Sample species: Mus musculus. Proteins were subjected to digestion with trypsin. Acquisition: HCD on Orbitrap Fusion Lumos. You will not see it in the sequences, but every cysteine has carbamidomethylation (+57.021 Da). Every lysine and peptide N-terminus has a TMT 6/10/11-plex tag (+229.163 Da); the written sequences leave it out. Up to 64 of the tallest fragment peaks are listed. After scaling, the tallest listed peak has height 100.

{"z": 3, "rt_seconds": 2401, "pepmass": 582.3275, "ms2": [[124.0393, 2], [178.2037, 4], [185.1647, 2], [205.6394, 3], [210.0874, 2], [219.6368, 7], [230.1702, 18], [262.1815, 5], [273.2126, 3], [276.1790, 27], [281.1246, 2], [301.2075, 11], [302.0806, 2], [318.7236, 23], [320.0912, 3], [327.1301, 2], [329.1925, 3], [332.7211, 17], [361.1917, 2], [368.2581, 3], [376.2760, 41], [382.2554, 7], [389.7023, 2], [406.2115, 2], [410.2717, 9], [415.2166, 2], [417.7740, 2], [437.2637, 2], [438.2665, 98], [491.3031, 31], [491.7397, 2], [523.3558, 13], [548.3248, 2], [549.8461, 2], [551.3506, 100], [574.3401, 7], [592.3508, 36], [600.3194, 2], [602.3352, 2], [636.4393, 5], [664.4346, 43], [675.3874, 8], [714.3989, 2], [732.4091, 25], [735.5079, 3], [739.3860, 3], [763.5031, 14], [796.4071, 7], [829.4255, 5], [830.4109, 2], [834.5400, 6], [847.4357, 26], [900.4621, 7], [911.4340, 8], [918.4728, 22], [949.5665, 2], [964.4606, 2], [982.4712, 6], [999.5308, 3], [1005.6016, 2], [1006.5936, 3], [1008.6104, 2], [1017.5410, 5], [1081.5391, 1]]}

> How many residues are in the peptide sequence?
Residues: 12.

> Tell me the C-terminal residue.
K, lysine.

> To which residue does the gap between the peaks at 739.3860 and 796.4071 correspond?
For a gap of 57.0211, the match is glycine (G), with residue mass 57.0215.

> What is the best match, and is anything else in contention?
AHLIVAN(+0.98)GM(+15.99)TDK
Assignment confidence: very high

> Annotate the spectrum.
376.2760 y1
491.3031 y2
592.3508 y3
739.3860 y4
796.4071 y5
911.4340 y6
982.4712 y7
491.7397 y7²⁺
1081.5391 y8
301.2075 b1
438.2665 b2
219.6368 b2²⁺
551.3506 b3
276.1790 b3²⁺
664.4346 b4
332.7211 b4²⁺
763.5031 b5
382.2554 b5²⁺
834.5400 b6
417.7740 b6²⁺
949.5665 b7
1006.5936 b8
574.3401 y3-H2O
675.3874 y4-CH4SO
361.1917 y4-H2O²⁺
732.4091 y5-CH4SO
389.7023 y5-H2O²⁺
847.4357 y6-CH4SO
918.4728 y7-CH4SO
964.4606 y7-H2O
1017.5410 y8-CH4SO
273.2126 a1
410.2717 a2
523.3558 a3
636.4393 a4
735.5079 a5
320.0912 internal N(+0.98)GM(+15.99)
230.1702 whole tag

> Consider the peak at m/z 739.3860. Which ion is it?
At m/z 739.3860 the ion is y4, which denotes the last 4 residues (MTDK), charge 1+.

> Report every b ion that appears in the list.
b1, b2, b3, b4, b5, b6, b7 and b8.